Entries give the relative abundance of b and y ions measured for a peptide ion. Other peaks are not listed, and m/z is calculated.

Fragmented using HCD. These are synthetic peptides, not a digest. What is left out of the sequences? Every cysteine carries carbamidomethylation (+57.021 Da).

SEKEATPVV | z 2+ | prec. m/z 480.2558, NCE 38
118.086	68	y1
217.082	22	b2
217.155	16	y2
314.207	19	y3
323.656	7	b6^2+
345.177	12	b3
372.182	22	b7^2+
415.255	2	y4
474.219	25	b4
545.257	26	b5
646.304	100	b6
743.357	3	b7
842.425	2	b8

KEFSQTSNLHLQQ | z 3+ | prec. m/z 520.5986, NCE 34
147.076	100	y1
258.145	4	b2
275.135	2	y2
405.213	6	b3
492.245	12	b4
525.278	8	y4
586.788	16	b10^2+
620.304	12	b5
638.362	3	y5
643.330	8	b11^2+
707.360	10	b12^2+
721.352	4	b6
752.405	7	y6
839.437	7	y7
940.485	3	y8
1035.510	8	b9

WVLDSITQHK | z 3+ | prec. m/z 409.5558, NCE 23
147.113	7	y1
257.143	15	y4^2+
284.172	19	y2
286.155	17	b2
313.685	6	y5^2+
357.201	36	y6^2+
399.239	3	b3
412.230	10	y3
414.714	27	y7^2+
471.256	98	y8^2+
513.278	100	y4
520.790	77	y9^2+
540.777	1	b9^2+
601.298	8	b5
626.362	10	y5
713.394	24	y6
714.382	9	b6
828.421	41	y7
941.505	4	y8

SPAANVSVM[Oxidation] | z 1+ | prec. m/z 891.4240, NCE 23
166.053	2	y1
256.129	1	b3
265.122	4	y2
327.166	4	b4
352.154	7	y3
441.209	20	b5
451.222	9	y4
540.278	100	b6
565.265	13	y5
627.310	30	b7
636.302	10	y6
707.339	5	y7
726.378	38	b8
804.392	2	y8

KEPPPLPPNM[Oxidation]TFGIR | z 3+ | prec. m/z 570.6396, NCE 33
175.119	8	y1
226.629	5	b4^2+
258.145	5	b2
275.155	8	b5^2+
345.224	5	y3
355.198	7	b3
380.224	1	b7^2+
452.250	29	b4
476.239	17	y8^2+
492.293	8	y4
524.766	100	y9^2+
549.303	7	b5
593.341	9	y5
662.387	53	b6
678.361	6	y12^2+
726.887	2	y13^2+
740.376	4	y6
854.419	5	y7
951.472	22	y8
1048.524	10	y9

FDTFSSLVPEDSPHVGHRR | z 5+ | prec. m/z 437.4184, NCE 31
175.119	29	y1
263.103	9	b2
263.154	3	y4^2+
286.832	4	y7^3+
312.688	8	y5^2+
315.842	2	y8^3+
364.150	11	b3
381.218	13	y6^2+
429.550	83	y11^3+
429.744	26	y7^2+
468.279	4	y3
473.260	95	y8^2+
511.219	3	b4
525.300	6	y4
530.773	72	y9^2+
595.295	100	y10^2+
624.369	4	y5
643.821	17	y11^2+
685.283	3	b6
693.355	2	y12^2+
780.354	6	b14^2+
798.367	4	b7

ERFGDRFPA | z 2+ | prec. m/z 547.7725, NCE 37
187.108	100	y2
286.151	16	b2
334.176	8	y3
381.188	69	b6^2+
433.219	3	b3
454.722	10	b7^2+
483.251	62	y8^2+
490.277	38	y4
503.249	11	b8^2+
605.268	46	b5
662.326	36	y6
809.394	61	y7

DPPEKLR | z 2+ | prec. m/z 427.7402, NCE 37
175.119	16	y1
213.087	5	b2
288.203	3	y2
321.700	39	y5^2+
370.227	27	y6^2+
416.298	18	y3
545.341	19	y4
642.393	100	y5

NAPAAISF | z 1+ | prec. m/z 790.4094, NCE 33
186.087	20	b2
253.118	24	y2
283.140	32	b3
354.177	38	b4
366.202	4	y3
425.214	100	b5
437.239	5	y4
538.298	36	b6
605.329	60	y6
625.330	4	b7